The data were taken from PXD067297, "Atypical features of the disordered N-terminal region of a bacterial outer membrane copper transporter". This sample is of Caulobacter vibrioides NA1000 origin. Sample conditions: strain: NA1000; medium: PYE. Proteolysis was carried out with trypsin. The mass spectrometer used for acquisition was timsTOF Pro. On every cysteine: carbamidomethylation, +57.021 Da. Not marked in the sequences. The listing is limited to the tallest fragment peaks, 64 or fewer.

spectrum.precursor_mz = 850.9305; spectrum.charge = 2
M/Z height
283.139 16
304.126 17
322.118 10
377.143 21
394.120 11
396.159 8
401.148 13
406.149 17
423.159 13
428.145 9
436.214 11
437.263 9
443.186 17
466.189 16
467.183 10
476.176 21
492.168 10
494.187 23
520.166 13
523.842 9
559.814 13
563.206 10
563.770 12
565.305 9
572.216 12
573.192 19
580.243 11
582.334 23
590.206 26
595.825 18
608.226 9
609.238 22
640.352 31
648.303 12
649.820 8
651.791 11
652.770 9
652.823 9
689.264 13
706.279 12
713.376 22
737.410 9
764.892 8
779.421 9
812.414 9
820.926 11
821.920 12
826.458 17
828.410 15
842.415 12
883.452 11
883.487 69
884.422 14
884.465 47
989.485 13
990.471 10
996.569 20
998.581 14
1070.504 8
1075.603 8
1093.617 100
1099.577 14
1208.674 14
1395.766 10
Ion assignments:
| m/z | ion |
|---|---|
| 582.334 | y(5) |
| 713.376 | y(6) |
| 826.458 | y(7) |
| 883.487 | y(8) |
| 996.569 | y(9) |
| 1093.617 | y(10) |
| 764.892 | y(14)²⁺ |
| 423.159 | b(4) |
| 494.187 | b(5) |
| 608.226 | b(6) |
| 565.305 | y(5)-NH3 |
| 595.825 | y(11)-NH3²⁺ |
| 476.176 | b(5)-H2O |
| 466.189 | a(5) |
| 842.415 | prec-NH3²⁺ |
| 283.139 | internal-ANP |
| 640.352 | internal-PLGLMQ |
Peptide call: GDSYANPLGLMQHVAK (highly likely, 90%)
PTMs: none | Molecular formula: C74H117N21O23S | Bond coverage: 9 of 15 | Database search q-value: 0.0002 | Protein match: Transcription-repair-coupling factor (mfd, A0A0H3C9F5) | Position in protein: 1098-1113 | Order not shown by the fragments: G1-D2, S3-Y4, Q12-K16